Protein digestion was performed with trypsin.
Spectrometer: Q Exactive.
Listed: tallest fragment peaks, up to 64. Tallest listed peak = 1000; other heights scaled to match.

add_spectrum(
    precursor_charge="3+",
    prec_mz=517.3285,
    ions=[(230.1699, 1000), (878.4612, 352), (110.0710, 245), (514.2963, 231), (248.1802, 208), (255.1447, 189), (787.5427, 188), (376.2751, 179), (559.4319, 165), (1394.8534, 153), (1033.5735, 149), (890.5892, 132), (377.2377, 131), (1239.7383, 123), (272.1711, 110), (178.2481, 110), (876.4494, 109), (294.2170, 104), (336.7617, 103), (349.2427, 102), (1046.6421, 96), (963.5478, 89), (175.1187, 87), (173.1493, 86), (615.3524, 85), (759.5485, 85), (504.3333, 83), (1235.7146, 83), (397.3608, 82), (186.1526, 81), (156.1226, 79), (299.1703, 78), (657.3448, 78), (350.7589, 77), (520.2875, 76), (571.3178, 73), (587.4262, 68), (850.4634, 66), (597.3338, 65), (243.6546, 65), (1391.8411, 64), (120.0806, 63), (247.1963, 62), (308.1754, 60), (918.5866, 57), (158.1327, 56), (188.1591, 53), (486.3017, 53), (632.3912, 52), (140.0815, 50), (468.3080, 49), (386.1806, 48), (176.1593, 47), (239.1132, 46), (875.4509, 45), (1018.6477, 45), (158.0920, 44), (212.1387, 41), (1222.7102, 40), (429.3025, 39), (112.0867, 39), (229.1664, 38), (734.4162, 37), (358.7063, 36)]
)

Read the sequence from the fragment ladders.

The precursor has m/z 517.3285 and charge 3+, which gives a neutral mass of 1548.964 Da.

y series, read from the C-terminus, starting from water plus a proton (19.018):
y1 376.2751: +357.2573 = K(+229.16)
y2 504.3333: +128.0582 = Q
y3 632.3912: +128.0579 = Q
y5 850.4634: +218.0722 = perhaps A + M(+15.99), or M + S (order unknown)
y6 963.5478: +113.0844 = L/I
Last y ion to MH+: 586.42 = K(+229.16) with the terminal +229.16

b ions read from the N-terminal end; the starting point is a proton (1.007):
b1 587.4262: +586.4189 = K(+229.16) with the terminal +229.16
b3 787.5427: +200.1165 = perhaps L/I + S, or T + V (order unknown)
b4 918.5866: +131.0439 = M
b5 1046.6421: +128.0555 = Q
Interval from the last b ion to the full peptide (MH+ less H2O): 485.32 = perhaps K(+229.16) + Q (order unknown)

The complement of y 850.4634 lies 87.03 from b 787.5427: S

Assigned peptide [TMT6plex]-K[TMT6plex]LSMQQK[TMT6plex], theoretical mass 1548.963 Da. The steps do not tell L from I, so the letters chosen there are not shown by the ladders.

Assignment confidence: 0.99
Assignments: intact tag = 230.1699; b(3) = 787.5427; y(1) = 376.2751; a(1) = 559.4319; a(4) = 890.5892; b(1) 2+ = 294.2170; b(5) = 1046.6421; y(6) = 963.5478; a(3) = 759.5485; y(2) = 504.3333; b(2) 2+ = 350.7589; b(1) = 587.4262; y(5) = 850.4634; b(4) = 918.5866; y(3) = 632.3912; a(5) = 1018.6477